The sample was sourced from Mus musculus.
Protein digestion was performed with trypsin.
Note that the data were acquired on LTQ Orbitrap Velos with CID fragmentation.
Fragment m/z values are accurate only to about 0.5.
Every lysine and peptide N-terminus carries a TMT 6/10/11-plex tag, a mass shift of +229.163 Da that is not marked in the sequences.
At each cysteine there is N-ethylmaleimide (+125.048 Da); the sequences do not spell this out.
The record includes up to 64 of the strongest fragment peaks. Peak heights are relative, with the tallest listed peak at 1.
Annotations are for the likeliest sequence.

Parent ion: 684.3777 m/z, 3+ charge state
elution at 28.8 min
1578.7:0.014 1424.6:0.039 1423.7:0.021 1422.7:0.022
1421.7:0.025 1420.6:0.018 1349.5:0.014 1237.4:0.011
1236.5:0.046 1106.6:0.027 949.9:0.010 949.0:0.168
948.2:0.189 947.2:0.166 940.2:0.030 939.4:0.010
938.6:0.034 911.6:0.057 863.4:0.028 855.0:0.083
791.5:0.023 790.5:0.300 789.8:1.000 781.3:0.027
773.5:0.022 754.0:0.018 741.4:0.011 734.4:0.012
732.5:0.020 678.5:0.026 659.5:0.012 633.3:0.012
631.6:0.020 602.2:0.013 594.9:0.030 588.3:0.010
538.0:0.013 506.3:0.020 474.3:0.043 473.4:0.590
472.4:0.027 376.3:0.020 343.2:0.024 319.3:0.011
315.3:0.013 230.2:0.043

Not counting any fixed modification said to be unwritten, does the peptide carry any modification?
No, nothing to report.

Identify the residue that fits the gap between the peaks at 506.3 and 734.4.
Delta = 228.1; match: cysteine (C) with N-ethylmaleimide (residue mass 228.1).

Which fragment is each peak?
789.8 -> b8++, 473.4 -> y2+, 855.0 -> y9++, 474.3 -> y2+ isotope, 594.9 -> y6++, 863.4 -> b4+, 1106.6 -> b6+, 678.5 -> prec-H2O+++, 343.2 -> b1+, 773.5 -> y8++, 732.5 -> b7++, 506.3 -> b2+, 1578.7 -> b8+, 734.4 -> b3+

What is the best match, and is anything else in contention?
LYCENEKDPK
ID confidence: 99%

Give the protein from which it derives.
Isoleucine--tRNA ligase, mitochondrial (Iars2, Q8BIJ6), residues 806 to 815.

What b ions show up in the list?
b1, b2, b3, b4, b6, b7 and b8.

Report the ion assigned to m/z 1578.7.
The ion b8+ accounts for m/z 1578.7: the first 8 residues (LYCENEKD), charge 1+.